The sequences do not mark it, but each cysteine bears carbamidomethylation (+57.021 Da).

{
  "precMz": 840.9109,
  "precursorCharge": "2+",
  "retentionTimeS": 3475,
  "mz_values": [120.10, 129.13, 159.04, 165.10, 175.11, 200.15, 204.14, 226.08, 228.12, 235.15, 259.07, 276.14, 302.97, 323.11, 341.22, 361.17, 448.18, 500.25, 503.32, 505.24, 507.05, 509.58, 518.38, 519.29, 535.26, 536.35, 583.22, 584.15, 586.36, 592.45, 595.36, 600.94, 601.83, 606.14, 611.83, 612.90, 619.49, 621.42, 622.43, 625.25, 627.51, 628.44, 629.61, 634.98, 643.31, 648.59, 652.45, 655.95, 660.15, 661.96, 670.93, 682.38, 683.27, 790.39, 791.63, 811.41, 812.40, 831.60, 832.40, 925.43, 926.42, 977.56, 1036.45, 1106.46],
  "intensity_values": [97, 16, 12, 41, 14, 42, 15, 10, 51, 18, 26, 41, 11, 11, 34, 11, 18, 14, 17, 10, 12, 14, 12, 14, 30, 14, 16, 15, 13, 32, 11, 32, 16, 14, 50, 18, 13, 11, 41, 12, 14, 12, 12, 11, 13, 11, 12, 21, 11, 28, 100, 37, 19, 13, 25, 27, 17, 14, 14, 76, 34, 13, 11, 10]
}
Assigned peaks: y2+ at 204.14, y4+ at 505.24, y5+ at 592.45, y8+ at 977.56, y9+ at 1106.46, y10++ at 622.43, y11++ at 670.93, b2+ at 228.12, b3+ at 341.22, y1-H2O+ at 129.13, b3-H2O+ at 323.11, a2+ at 200.15, imm F at 120.10, imm W at 159.04
Peptide: NLLPHEFTHSWDGK
How sure: confident
Modifications: none; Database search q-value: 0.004

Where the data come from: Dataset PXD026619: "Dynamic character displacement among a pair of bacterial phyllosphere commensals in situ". The study's record names Rhizobium sp. Leaf68 and Sphingomonas sp. Leaf257. Digestion: trypsin. Tandem mass spectra were obtained on Orbitrap Fusion by means of HCD fragmentation. MS2 resolution: low (0.5 m/z tolerance).